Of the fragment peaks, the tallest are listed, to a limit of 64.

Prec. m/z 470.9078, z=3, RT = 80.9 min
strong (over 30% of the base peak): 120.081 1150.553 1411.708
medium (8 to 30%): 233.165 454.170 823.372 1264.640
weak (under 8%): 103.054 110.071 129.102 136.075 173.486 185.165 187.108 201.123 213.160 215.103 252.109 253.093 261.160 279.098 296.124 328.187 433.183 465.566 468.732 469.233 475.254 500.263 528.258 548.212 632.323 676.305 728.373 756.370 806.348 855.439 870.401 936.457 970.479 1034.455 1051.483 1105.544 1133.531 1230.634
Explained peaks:
  110.071 H immonium
  120.081 F immonium
  136.075 Y immonium
  185.165 LV-CO internal
  187.108 VD-CO internal
  213.160 LV internal
  215.103 VD internal
  233.165 a2
  252.109 HN internal
  253.093 DH internal
  261.160 b2
  279.098 y2-NH3
  296.124 y2
  328.187 LVD internal
  433.183 y3
  468.732 y7(2+)
  475.254 b4
  528.258 FKDH internal
  548.212 y4
  632.323 y10(2+)
  676.305 y5
  806.348 y6-NH3
  823.372 y6
  936.457 y7
  1034.455 y8-NH3
  1051.483 y8
  1133.531 y9-NH3
  1150.553 y9
Proposed peptides:
* FLVDIFKDHNY - 0.99
Mods: none
Calculated monoisotopic mass: 1409.6980 Da
Intensity explained: 50%
Bond coverage: 9 of 10
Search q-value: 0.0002
Source protein: NEDD4-binding protein 2 (N4BP2, Q86UW6)

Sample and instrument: Taxon: Homo sapiens. Experimental condition: run type: fraction series; strain: SK-N-MC expressing HLA-A*02:01; material: cells; health: Ewing sarcoma; treatment: untreated; extract: HLA class I peptides (bb7.2 immunoprecipitation); fraction: 4. The peptides were analyzed without enzymatic digestion. Run on Orbitrap Fusion.